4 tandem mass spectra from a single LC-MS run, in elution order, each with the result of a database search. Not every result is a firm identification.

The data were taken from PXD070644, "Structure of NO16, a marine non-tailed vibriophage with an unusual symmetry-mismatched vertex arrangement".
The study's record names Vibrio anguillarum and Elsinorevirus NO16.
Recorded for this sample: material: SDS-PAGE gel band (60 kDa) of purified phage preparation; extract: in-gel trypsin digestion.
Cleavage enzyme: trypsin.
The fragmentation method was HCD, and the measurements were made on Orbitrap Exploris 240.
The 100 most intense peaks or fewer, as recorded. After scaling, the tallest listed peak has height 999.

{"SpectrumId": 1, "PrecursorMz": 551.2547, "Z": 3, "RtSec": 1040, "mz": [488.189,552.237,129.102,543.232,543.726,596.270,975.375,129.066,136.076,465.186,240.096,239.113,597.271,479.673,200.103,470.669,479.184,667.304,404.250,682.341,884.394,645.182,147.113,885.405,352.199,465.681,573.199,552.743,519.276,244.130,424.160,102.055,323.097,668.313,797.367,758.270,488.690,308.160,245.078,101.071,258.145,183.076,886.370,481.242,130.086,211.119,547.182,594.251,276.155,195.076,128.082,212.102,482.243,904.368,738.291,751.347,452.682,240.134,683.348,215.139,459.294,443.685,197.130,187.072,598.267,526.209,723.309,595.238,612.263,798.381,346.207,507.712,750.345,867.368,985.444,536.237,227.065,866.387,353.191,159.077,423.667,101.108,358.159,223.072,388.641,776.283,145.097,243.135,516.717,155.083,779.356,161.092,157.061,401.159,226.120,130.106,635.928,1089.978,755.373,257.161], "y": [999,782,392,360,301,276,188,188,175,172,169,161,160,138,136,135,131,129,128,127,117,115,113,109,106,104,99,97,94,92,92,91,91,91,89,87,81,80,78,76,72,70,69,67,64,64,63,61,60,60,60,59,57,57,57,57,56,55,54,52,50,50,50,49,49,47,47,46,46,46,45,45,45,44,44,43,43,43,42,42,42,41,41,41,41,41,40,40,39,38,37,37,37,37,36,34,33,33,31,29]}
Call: QQIED(-18.01)ATSDYDKEK, 60%; alternatively QQIE(-18.01)DATSDYDKEK, 15%; alternatively QQIEDAT(-18.01)SDYDKEK, 10%
The site of the modification is ambiguous.
Neutral mass: 1650.742 Da
Identified fragments for the leading candidate:
101.071: a1
101.108: imm K
102.055: imm E
129.102: y1-H2O
130.086: y1-NH3
130.106: y1-H2O M+1
136.076: imm Y
147.113: y1
239.113: b2-H2O
240.096: b2-NH3
258.145: y2-H2O
276.155: y2
352.199: b3-H2O
404.250: y3
481.242: b4-H2O
519.276: y4
536.237: internal YDKE
596.270: b5
597.271: b5 M+1
667.304: b6
668.313: b6 M+1
682.341: y5
683.348: y5 M+1
750.345: b7-H2O
779.356: y6-H2O
797.367: y6
866.387: y7-H2O
867.368: y7-NH3
884.394: y7
885.405: y7 M+1
985.444: y8

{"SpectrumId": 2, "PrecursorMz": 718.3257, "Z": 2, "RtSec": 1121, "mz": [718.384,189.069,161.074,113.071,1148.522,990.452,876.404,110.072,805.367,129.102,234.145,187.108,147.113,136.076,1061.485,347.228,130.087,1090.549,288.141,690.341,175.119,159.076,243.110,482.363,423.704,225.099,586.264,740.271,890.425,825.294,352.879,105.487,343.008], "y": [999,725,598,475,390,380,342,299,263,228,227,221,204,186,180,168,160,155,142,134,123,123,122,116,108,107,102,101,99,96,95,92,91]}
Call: GMVSANAN(+0.98)NNDLSK, 90%
Modifications: deamidation on N8; Formula: C56H94N18O24S; Explained intensity: 57%; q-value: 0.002; Neutral mass: 1434.637 Da
Identified fragments:
129.102: y1-H2O
130.087: y1-NH3
147.113: y1
159.076: internal SA
161.074: a2
187.108: internal VS
189.069: b2
234.145: y2
288.141: b3
347.228: y3
690.341: y6
805.367: y7
876.404: y8
990.452: y9
1061.485: y10
1148.522: y11

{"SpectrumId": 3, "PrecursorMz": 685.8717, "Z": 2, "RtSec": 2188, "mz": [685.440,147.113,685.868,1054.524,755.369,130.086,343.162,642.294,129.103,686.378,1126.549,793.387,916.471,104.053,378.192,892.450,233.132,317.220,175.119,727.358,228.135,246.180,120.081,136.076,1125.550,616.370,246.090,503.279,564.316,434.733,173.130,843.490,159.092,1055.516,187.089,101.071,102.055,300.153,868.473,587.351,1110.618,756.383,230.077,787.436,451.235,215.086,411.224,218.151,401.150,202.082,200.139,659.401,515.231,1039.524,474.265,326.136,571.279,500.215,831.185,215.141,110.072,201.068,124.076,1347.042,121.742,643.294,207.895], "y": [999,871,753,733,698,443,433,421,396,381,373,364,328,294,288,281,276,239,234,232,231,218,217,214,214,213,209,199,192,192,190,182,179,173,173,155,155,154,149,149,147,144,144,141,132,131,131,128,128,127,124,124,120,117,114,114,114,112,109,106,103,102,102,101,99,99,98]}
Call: M(+15.99)LE(-18.01)GVNILADAVK, 85%
Modifications: oxidation on M1 and dehydration on E3; Formula: C60H103N15O19S; Explained intensity: 42%; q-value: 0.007; Neutral mass: 1369.729 Da
Identified fragments:
104.053: imm M
129.103: y1-H2O
130.086: y1-NH3
147.113: y1
233.132: a2
246.180: y2
300.153: internal LAD
317.220: y3
503.279: y5
616.370: y6
642.294: b6
643.294: b6 M+1
685.868: precursor++
755.369: b7
843.490: y8
868.473: b8
1054.524: b10
1110.618: y11
1125.550: b11

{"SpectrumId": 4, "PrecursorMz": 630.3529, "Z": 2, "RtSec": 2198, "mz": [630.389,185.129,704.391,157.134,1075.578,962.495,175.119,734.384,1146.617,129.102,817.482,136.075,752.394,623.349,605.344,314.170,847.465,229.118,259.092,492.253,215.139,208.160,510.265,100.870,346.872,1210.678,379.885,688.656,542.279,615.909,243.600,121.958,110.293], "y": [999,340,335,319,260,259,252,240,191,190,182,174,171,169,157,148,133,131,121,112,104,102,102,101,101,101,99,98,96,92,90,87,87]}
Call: LALDLE(-18.01)IATYR, 30%; alternatively LALDIE(-18.01)IATYR, 30%; alternatively LALDLEIAT(-18.01)YR, 25%
Neutral mass: 1258.691 Da
Identified fragments for the leading candidate:
136.075: imm Y
157.134: a2
175.119: y1
185.129: b2
229.118: internal LD
492.253: y4-H2O
510.265: y4
605.344: y5-H2O
623.349: y5
734.384: y6
847.465: y7
962.495: y8
1075.578: y9
1146.617: y10